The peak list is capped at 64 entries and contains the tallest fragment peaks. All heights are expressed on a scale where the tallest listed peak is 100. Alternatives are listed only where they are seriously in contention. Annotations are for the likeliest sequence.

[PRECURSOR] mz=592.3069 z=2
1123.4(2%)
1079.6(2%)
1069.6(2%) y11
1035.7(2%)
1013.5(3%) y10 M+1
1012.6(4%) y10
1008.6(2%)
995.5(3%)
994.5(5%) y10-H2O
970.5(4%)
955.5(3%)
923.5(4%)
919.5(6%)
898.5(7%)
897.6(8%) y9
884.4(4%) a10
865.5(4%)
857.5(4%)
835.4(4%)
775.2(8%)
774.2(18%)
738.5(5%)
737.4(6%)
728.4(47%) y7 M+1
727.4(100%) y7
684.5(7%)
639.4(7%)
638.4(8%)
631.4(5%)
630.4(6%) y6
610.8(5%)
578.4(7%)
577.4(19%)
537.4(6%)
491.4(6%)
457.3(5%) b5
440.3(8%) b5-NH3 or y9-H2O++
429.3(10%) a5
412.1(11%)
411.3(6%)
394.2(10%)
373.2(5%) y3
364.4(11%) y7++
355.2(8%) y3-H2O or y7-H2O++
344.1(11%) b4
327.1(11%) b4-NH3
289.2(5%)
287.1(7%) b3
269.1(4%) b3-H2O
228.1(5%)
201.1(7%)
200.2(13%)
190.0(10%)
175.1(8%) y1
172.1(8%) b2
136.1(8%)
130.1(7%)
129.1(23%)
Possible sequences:
  NGDGLPSAVTPR [secure]
PTMs: none
Elemental formula: C49H82N16O18
Explained intensity: 51%
Bonds covered: 8 of 11
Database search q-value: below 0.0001
Source protein: Nucleoporin NUP188 (Nup188, Q6ZQH8)
Protein positions: 1506-1517
Observed mass: 1182.599 Da
Residues the ladder does not order: S7-V9, T10-P11

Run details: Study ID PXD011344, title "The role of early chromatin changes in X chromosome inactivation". The biological source of the sample is Mus musculus. Experimental condition: strain: TX1072 female embryonic stem cell line or derived clone; material: embryonic stem cell nuclear extract; extract: anti-FLAG immunoprecipitation, on-bead digest. enzyme=trypsin. These are HCD spectra acquired on Orbitrap Fusion. The fragment scans are low resolution (about ±0.5 m/z).